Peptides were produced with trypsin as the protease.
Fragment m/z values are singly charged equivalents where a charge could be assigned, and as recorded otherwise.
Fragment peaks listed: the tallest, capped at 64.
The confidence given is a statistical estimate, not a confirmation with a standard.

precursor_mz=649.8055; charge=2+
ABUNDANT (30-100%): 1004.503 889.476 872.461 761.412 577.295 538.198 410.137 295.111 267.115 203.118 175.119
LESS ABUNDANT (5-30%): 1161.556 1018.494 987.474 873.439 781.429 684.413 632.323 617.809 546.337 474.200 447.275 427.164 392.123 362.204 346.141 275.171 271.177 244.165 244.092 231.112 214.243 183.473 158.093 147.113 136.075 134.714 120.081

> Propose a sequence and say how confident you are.
M(+15.99)FDQIASQSGAK
Confidence in the match: 0.99

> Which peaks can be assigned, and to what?
F immonium (120.081) | y1 (147.113) | b2-CH4SO (231.112) | int DQ (244.092) | a2 (267.115) | y3 (275.171) | b2 (295.111) | b3-CH4SO (346.141) | y4 (362.204) | b3-H2O (392.123) | b3 (410.137) | b4-CH4SO (474.200) | b4 (538.198) | y6 (577.295) | precursor-CH4SO^2+ (617.809) | y8 (761.412) | y9 (889.476) | y10-NH3 (987.474) | y10 (1004.503)